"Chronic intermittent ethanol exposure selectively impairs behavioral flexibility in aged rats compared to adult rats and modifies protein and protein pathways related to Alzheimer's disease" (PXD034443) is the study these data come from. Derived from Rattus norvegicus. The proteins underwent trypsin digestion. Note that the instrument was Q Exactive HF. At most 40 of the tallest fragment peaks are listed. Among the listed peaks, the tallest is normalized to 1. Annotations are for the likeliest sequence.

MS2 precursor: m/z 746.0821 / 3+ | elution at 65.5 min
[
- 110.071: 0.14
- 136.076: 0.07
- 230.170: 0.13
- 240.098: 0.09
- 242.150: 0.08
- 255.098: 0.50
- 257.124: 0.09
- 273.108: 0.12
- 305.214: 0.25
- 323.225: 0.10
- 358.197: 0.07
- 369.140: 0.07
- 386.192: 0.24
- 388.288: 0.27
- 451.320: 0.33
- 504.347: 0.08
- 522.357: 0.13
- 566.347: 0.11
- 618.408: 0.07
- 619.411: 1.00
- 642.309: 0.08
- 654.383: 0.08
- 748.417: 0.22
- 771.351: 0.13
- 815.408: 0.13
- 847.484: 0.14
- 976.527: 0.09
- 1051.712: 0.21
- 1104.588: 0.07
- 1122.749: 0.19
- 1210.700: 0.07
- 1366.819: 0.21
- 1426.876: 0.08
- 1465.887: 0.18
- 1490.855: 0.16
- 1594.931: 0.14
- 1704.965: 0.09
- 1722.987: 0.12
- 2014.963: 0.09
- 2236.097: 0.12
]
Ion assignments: y_1 at 451.32, y_2 at 522.36, y_3 at 619.41, y_4 at 1051.71, y_5 at 1122.75, y_7 at 1366.82, y_8 at 1465.89, y_9 at 1594.93, y_10 at 1722.99, b_2 at 273.11, b_3 at 386.19, b_5 at 642.31, b_6 at 771.35, y_2-H2O at 504.35, y_10-H2O at 1704.97, b_2-H2O at 255.10, a_3 at 358.20, internal LQ at 242.15, internal QQ at 257.12, internal EDAK(tmtpro) at 748.42, cleaved tag at 305.21
Shortlist:
#1 (ac)-TELQQEVEDAK(tmtpro)PAK(tmtpro), secure
Modified residues: acetylation on the N-terminus, a TMTpro tag on K11 and a TMTpro tag on K14
Chemical formula: C85[13C]14H164N20[15N]4O33
Theoretical neutral mass: 2235.2244 Da
Precursor mass error: +0.0 ppm
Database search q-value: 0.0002
Protein match: GRAM domain containing 2B (Gramd2b, A0A0G2K8Q2)
Taxon: Rattus norvegicus
Neutral mass: 2235.224 Da
Order not shown by the fragments: T1-E2, E8-D9